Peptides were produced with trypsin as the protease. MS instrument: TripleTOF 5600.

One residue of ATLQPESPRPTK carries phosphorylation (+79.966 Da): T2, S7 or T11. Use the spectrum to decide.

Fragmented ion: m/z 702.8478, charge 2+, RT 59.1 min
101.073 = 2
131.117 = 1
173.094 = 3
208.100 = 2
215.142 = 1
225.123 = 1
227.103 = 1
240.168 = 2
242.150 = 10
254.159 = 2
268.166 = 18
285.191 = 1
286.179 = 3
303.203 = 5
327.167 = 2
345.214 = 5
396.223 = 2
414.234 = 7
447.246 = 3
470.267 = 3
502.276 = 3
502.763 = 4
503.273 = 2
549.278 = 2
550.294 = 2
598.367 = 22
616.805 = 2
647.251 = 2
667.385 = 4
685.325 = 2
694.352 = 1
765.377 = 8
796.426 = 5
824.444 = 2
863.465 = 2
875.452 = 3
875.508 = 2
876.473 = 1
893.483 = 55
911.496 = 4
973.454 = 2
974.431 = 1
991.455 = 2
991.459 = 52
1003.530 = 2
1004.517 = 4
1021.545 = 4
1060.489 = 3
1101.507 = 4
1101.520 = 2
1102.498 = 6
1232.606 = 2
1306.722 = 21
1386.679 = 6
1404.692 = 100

The modified site is S7, giving ATLQPES[Phospho]PRPTK. When tested against y3 at 345.214, y5 at 598.367 and b9 at 1060.489, the placement at S7 holds and the placement at T11 does not. When tested against b4 at 414.234, y6 at 765.377 and y8 at 991.459, the placement at S7 holds and the placement at T2 does not.

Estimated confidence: 0.99
Fragment matches: 173.094 -> b2, 215.142 -> internal-TL, 227.103 -> internal-PE, 242.150 -> internal-LQ, 268.166 -> b3-18, 286.179 -> b3, 345.214 -> y3, 396.223 -> b4-18, 414.234 -> b4, 447.246 -> y8-98^2, 598.367 -> y5, 616.805 -> y10^2, 667.385 -> y6-98, 765.377 -> y6, 796.426 -> y7-98, 893.483 -> y8-98, 973.454 -> y8-18, 974.431 -> y8-17, 991.459 -> y8, 1021.545 -> y9-98, 1060.489 -> b9, 1101.507 -> y9-18, 1102.498 -> y9-17, 1232.606 -> y10, 1404.692 -> p